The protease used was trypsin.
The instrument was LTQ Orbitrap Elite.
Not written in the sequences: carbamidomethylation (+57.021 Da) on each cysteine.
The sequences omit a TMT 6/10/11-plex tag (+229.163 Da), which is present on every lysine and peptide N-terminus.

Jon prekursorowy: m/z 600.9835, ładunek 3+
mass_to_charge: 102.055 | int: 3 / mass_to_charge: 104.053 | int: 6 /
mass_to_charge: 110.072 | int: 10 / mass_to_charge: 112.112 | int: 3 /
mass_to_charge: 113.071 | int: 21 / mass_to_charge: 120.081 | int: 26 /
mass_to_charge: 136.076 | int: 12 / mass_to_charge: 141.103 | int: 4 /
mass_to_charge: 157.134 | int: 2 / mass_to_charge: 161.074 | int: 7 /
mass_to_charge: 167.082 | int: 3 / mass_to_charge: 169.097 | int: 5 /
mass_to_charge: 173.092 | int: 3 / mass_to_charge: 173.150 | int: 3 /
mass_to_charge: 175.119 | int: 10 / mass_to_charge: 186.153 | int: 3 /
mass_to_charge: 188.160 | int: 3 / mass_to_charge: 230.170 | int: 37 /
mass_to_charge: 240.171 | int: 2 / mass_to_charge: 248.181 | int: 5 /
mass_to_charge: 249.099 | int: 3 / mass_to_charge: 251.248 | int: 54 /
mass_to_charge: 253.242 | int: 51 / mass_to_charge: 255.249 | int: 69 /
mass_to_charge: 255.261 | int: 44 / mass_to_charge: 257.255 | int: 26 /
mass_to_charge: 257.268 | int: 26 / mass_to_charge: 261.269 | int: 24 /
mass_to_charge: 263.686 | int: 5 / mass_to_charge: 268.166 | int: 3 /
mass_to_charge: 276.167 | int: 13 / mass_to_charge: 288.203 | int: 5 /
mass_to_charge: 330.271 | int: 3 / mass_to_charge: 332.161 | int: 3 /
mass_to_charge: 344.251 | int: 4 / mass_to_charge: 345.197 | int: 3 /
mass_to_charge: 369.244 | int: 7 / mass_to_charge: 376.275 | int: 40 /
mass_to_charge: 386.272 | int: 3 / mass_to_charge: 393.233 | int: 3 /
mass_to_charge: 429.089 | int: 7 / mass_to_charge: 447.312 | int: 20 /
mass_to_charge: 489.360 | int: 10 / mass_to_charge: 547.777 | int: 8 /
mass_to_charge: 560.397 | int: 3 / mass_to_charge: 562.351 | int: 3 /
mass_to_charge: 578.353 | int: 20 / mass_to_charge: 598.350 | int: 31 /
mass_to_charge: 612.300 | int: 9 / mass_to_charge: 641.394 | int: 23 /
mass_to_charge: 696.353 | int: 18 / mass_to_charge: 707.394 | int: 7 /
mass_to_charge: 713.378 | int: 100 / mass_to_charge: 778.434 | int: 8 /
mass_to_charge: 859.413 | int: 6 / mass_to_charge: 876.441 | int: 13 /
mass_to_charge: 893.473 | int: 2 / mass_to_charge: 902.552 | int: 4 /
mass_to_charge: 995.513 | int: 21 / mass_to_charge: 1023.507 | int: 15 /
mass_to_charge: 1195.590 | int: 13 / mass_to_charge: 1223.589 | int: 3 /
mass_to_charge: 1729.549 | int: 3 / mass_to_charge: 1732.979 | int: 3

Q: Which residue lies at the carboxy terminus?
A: Lysine, written K.

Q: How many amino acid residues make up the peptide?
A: The peptide is 11 residues long.

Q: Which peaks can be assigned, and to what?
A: 376.275 is y1 +K, 447.312 is y2 +A, 578.353 is y3 +M, 707.394 is y4 +E, 778.434 is y5 +A, 386.272 is b1 +R, 598.350 is b3 +PD, 713.378 is b4 +D, 876.441 is b5 +Y, 1023.507 is b6 +F, 547.777 is b7++ +A, 1223.589 is b8 +E, 612.300 is b8++, 345.197 is y4-H2O++, 696.353 is b4-NH3, 859.413 is b5-NH3, 995.513 is a6, 1195.590 is a8, 102.055 is immonium E, 104.053 is immonium M, 120.081 is immonium F, 136.076 is immonium Y, 230.170 is whole tag

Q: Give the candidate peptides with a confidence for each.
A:
* RPDDYFAEMAK | 0.99

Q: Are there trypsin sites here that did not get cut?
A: Count: 0.

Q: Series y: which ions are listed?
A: y1, y2, y3, y4 and y5.

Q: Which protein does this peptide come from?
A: EBNA1 binding protein 2 (A0A3Q2FGP2), residues 142 to 152 (shared; other genes: 1).

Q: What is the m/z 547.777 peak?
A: mz=547.777; ion=b7++; description=the first 7 residues (RPDDYFA), charge 2+